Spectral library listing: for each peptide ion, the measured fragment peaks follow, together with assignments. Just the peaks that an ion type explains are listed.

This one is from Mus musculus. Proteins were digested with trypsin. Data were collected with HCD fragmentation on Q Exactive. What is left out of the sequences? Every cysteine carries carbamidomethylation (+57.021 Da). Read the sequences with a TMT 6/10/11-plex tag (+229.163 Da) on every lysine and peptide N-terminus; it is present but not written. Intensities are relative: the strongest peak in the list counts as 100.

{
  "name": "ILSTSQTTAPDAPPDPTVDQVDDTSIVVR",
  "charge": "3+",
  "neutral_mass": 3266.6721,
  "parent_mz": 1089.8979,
  "mz": [175.119,185.092,213.087,230.170,274.187,284.124,310.139,343.254,373.255,456.338,543.370,626.406,644.417,674.418,731.448,772.397,789.445,859.507,904.472,926.966,960.555,1003.540,1043.591,1061.601,1114.636,1131.599,1132.639,1246.625,1344.719,1345.698,1415.760,1543.793,1755.871,1852.930],
  "intensity": [50,25,78,40,16,52,100,31,28,31,30,18,38,60,33,16,37,46,32,99,33,20,31,45,39,36,61,48,35,22,16,96,22,20],
  "annotation": ["y1","internal-PD-CO","internal-PD","cleaved tag","y2","internal-APD","internal-PPD","b1","y3","b2","b3","b4-H2O","b4","y6","b5","y14++","y7","b6","y8","y17++","b7","y9","b8-H2O","b8","b9-H2O","y10","b9","y11","b11","y12","b12","y14","y16","y17"]
}
Probability: 99%